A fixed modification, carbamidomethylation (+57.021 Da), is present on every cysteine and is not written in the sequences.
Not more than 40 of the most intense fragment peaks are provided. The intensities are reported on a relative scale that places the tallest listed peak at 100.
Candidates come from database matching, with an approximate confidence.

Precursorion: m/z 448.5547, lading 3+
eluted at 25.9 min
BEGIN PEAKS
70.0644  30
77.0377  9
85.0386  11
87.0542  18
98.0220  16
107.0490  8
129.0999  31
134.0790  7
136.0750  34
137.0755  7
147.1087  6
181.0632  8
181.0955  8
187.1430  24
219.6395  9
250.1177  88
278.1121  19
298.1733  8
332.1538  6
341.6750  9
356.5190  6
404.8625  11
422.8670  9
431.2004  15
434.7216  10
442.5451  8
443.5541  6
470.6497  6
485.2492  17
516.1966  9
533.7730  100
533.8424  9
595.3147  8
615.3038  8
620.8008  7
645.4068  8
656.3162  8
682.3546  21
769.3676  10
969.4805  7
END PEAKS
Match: NYPTVSEDYKK (near certain)
Mass error: +1.3 ppm
Explained intensity: 59%
Bond coverage: 7 of 10
Precursor neutral mass: 1342.642 Da
Order not fixed by the main ion series: E7-D8, Y9-K11
What each peak is:
BEGIN PEAKS
70.0644  30 <Imm-P>
77.0377  9 <?>
85.0386  11 <?>
87.0542  18 <a1>
98.0220  16 <?>
107.0490  8 <?>
129.0999  31 <?>
134.0790  7 <?>
136.0750  34 <Imm-Y>
137.0755  7 <?>
147.1087  6 <?>
181.0632  8 <?>
181.0955  8 <?>
187.1430  24 <?>
219.6395  9 <y3++>
250.1177  88 <a2>
278.1121  19 <b2>
298.1733  8 <PTV internal>
332.1538  6 <?>
341.6750  9 <y5++>
356.5190  6 <?>
404.8625  11 <?>
422.8670  9 <?>
431.2004  15 <?>
434.7216  10 <y7++>
442.5451  8 <parent-H2O+++>
443.5541  6 <?>
470.6497  6 <?>
485.2492  17 <y8++>
516.1966  9 <?>
533.7730  100 <y9++>
533.8424  9 <?>
595.3147  8 <?>
615.3038  8 <y10++>
620.8008  7 <?>
645.4068  8 <?>
656.3162  8 <?>
682.3546  21 <?>
769.3676  10 <y6>
969.4805  7 <y8>
END PEAKS

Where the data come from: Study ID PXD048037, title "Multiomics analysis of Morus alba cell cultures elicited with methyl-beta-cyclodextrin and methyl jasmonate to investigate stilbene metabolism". The sample material stems from Morus alba. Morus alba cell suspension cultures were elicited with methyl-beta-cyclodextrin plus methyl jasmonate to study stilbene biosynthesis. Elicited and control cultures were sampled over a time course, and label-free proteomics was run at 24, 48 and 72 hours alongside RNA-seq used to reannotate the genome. Sample details: material: suspension culture cells; extract: total protein, phenol extraction, tryptic digest. Protein digestion was performed with trypsin. The peptide ions were fragmented by CID; the mass spectrometer was 6550 iFunnel Q-TOF LC/MS.